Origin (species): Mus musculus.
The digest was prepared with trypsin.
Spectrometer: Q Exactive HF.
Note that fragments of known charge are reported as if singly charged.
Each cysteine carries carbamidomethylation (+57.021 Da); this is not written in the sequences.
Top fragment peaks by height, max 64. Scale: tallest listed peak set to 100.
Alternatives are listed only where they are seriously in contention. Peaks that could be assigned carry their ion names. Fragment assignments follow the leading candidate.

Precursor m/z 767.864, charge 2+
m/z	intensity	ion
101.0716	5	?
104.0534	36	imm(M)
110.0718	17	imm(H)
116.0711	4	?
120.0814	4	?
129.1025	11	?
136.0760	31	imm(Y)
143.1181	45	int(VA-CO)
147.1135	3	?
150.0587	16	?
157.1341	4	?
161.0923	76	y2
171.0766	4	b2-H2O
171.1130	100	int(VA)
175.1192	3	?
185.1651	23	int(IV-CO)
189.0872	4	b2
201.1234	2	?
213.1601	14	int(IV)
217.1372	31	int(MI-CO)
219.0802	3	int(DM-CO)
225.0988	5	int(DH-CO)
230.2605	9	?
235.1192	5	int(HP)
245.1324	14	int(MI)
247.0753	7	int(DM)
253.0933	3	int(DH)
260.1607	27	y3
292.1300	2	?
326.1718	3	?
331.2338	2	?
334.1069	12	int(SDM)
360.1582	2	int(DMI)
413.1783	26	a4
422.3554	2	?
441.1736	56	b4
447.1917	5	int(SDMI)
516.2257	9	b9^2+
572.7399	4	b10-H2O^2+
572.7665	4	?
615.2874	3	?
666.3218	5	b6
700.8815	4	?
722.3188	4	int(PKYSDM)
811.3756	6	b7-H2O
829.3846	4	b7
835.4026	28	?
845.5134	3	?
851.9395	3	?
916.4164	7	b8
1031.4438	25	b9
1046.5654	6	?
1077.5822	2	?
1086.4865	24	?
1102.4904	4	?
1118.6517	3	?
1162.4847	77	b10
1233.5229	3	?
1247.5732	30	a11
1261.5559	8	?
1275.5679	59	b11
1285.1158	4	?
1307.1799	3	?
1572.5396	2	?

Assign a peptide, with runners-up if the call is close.
STDHPKYSDMIVAA - confident, 99%

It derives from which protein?
Histone H1.0 (H1-0, P10922), residues 22 to 35; number of other genes with the same peptide: 1.

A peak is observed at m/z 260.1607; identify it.
m/z 260.1607, ion y3, the last 3 residues (VAA), charge 1+.